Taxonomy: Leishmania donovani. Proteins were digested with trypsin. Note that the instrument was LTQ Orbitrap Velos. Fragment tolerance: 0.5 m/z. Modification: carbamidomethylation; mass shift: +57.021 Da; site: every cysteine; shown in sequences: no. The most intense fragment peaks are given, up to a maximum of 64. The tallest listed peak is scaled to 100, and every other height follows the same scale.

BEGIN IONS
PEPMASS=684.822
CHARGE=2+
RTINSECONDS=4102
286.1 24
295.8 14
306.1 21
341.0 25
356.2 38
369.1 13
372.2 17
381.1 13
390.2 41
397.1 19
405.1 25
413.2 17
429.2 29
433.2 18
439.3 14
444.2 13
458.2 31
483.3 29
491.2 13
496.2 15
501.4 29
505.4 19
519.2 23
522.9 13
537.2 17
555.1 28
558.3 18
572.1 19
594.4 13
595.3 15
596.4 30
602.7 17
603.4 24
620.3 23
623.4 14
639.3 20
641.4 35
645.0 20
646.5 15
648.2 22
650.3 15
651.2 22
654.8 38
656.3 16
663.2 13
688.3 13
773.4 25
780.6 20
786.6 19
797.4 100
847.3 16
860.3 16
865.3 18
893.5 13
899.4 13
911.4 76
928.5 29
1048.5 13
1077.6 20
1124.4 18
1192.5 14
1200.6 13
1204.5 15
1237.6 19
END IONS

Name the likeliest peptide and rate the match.
GATDLNEYDAATK
Match probability: 0.99

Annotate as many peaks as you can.
390.2 → y4
505.4 → y5
797.4 → y7
911.4 → y8
656.3 → y12^2
458.2 → b5
572.1 → b6
372.2 → y4-H2O
650.3 → y6-H2O
847.3 → b8-NH3
1204.5 → b12-H2O

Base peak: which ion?
The ion at m/z 797.4 is y7, corresponding to the last 7 residues (EYDAATK), charge 1+.

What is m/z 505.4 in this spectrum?
m/z 505.4 is y5: the last 5 residues (DAATK), charge 1+.